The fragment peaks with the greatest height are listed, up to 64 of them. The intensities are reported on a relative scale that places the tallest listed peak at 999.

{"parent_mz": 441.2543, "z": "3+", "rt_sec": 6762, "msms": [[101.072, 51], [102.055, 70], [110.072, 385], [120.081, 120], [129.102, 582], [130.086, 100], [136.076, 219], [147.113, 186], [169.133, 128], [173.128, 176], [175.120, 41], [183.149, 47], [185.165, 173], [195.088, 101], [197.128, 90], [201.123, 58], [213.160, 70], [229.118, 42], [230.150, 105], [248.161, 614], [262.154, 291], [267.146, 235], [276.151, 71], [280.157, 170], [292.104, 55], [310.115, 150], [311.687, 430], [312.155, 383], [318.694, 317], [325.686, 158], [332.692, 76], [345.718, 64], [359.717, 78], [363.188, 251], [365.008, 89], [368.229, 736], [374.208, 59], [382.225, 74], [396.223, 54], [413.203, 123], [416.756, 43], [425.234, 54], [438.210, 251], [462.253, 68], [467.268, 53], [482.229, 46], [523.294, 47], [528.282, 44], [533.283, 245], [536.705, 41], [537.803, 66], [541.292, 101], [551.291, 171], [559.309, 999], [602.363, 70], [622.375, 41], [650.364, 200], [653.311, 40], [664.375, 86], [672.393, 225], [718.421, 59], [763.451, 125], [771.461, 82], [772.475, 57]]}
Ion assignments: 147.113 is y1 | 248.161 is y2 | 363.188 is y3 | 462.253 is y4 | 559.309 is y5 | 280.157 is y5^2 | 672.393 is y6 | 771.461 is y7 | 195.088 is b2 | 310.115 is b3 | 438.210 is b4 | 551.291 is b5 | 276.151 is b5^2 | 650.364 is b6 | 325.686 is b6^2 | 763.451 is b7 | 382.225 is b7^2 | 537.803 is b10^2 | 129.102 is y1-H2O | 130.086 is y1-NH3 | 230.150 is y2-H2O | 541.292 is y5-H2O | 292.104 is b3-H2O | 533.283 is b5-H2O | 267.146 is b5-H2O^2 | 169.133 is internal PV-CO | 185.165 is internal IV-CO | 197.128 is internal PV | 213.160 is internal IV | 312.155 is internal PVD | 413.203 is internal PVDT | 110.072 is immonium H
Putative IDs:
1. HGDKIVLPVDTK (99%)
Formula: C59H100N16O18
Calculated mass: 1320.7402 Da
Precursor mass error: +0.7 ppm
Backbone bonds with an ion: 10 of 11
Stretches of unproven order: H1-G2

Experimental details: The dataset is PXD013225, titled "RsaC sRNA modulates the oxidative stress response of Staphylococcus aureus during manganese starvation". Biological source: Staphylococcus aureus. Recorded for this sample: material: cytoplasmic proteins; method: label-free nanoLC-MS/MS. Proteolytic enzyme: trypsin.